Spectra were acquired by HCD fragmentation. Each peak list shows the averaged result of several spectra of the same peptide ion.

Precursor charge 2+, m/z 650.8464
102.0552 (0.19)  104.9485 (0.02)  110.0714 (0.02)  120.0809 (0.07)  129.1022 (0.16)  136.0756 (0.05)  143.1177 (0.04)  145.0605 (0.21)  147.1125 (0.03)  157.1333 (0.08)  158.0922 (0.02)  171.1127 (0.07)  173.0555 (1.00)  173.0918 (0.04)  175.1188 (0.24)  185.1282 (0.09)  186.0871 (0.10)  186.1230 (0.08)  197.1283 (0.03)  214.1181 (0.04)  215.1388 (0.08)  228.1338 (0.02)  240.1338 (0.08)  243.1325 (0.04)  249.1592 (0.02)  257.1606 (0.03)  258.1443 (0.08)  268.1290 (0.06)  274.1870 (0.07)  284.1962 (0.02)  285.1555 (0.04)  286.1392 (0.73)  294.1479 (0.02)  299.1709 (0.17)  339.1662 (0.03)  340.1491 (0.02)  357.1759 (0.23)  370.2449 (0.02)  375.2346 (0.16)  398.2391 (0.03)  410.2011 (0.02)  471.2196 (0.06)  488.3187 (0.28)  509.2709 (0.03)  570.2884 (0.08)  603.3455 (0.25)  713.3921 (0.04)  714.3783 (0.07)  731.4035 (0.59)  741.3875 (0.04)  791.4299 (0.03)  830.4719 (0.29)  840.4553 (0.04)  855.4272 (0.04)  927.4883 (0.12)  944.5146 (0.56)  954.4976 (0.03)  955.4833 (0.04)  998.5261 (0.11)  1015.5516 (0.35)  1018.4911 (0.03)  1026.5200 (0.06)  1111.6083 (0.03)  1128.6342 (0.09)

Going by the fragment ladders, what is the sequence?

The precursor is at m/z 650.8464, its charge is 2+, and its neutral mass is 1299.678 Da.

With water plus a proton (19.018) as the starting point, the y ladder from the C-terminus reads:
y1 175.1188: +156.1010 = R
y2 274.1870: +99.0682 = V
y3 375.2346: +101.0476 = T
y4 488.3187: +113.0841 = L/I
y5 603.3455: +115.0268 = D
y6 731.4035: +128.0580 = Q
y7 830.4719: +99.0684 = V
y8 944.5146: +114.0427 = N
y9 1015.5516: +71.0370 = A
y10 1128.6342: +113.0826 = L/I
Final y -> MH+: 172.05 = a mass that would fit D + G

b series, N-terminal end first, starting from the mass of a proton (1.007):
b? 173.0555: +172.0482 = a mass that would fit D + G
b? 286.1392: +113.0837 = L/I
b? 357.1759: +71.0367 = A
b? 471.2196: +114.0437 = N
b? 570.2884: +99.0688 = V

Sequence with mass gaps: [172.0482 Da]LANVQDLTVR. L is written for L/I.

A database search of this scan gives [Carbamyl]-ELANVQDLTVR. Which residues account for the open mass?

172.0482 = [Carbamyl]-E (calculated 172.048)
Peptide mass: 1299.678 Da (calculated).

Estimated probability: 0.99
Fragment ions: 102.0552 is immonium E, 145.0605 is a1, 157.1333 is internal LA-CO, 158.0922 is y1-NH3, 173.0555 is b1, 175.1188 is y1, 185.1282 is internal LA, 186.0871 is internal AN, 186.1230 is internal NV-CO, 197.1283 is internal LT-H2O, 214.1181 is internal NV, 215.1388 is internal LT, 228.1338 is internal VQ, 257.1606 is y2-NH3, 258.1443 is a2, 268.1290 is b2-H2O, 274.1870 is y2, 285.1555 is internal ANV, 286.1392 is b2, 299.1709 is internal LAN, 339.1662 is b3-H2O, 357.1759 is b3, 375.2346 is y3, 398.2391 is internal LANV, 471.2196 is b4, 488.3187 is y4, 570.2884 is b5, 603.3455 is y5, 713.3921 is y6-H2O, 714.3783 is y6-NH3, 731.4035 is y6, 830.4719 is y7, 927.4883 is y8-NH3, 944.5146 is y8, 998.5261 is y9-NH3, 1015.5516 is y9, 1111.6083 is y10-NH3, 1128.6342 is y10